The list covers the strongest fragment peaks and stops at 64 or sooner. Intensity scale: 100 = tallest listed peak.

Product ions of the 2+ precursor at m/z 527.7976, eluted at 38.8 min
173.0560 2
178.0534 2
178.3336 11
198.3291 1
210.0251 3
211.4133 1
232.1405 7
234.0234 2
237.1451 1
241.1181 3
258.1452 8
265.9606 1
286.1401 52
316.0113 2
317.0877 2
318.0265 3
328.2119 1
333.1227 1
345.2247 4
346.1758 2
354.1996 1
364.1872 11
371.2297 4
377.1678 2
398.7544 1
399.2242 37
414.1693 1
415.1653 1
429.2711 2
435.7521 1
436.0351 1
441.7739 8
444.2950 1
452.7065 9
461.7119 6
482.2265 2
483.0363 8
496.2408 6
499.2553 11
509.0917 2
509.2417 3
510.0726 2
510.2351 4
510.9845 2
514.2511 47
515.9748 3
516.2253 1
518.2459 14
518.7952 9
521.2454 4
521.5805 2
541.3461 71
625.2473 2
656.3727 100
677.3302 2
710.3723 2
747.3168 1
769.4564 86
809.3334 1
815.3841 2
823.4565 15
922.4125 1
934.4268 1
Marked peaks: 232.1405 y2, 345.2247 y3, 444.2950 y4, 541.3461 y5, 656.3727 y6, 769.4564 y7, 441.7739 y8(2+), 173.0560 b2, 286.1401 b3, 399.2242 b4, 514.2511 b5, 710.3723 b7, 823.4565 b8, 496.2408 b5-18, 258.1452 a3, 371.2297 a4, 518.7952 precursor-18(2+)
Candidates, best first:
- DGLLDPVIGR | confident
PTMs: none | Elemental formula: C46H79N13O15 | Precursor mass error: -1.1 ppm | Explained intensity: 76% | Backbone bonds with an ion: 7 of 9 | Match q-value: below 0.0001 | Measured neutral mass: 1053.581 Da | Residues whose order the peaks leave open: D1-G2, G9-R10

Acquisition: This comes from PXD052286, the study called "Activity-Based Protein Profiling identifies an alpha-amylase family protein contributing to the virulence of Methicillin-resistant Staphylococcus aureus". The sample was sourced from Staphylococcus aureus. Live cells labelled with biotinylated probes (2 µM) or DMSO, lysed in RIPA, streptavidin enrichment, on-bead trypsin digestion, C18 cleanup; nanoLC C18 60 min gradient, Orbitrap Exploris 480 DDA Top20; Proteome Discoverer 2.5. Sample details: strain: USA300 JE2; material: cells; medium: tryptic soy agar with 100 mM MgCl2; time: 24 h growth; extract: streptavidin enrichment of probe-labelled proteins. Protease used: trypsin. Peptides were fragmented with CID.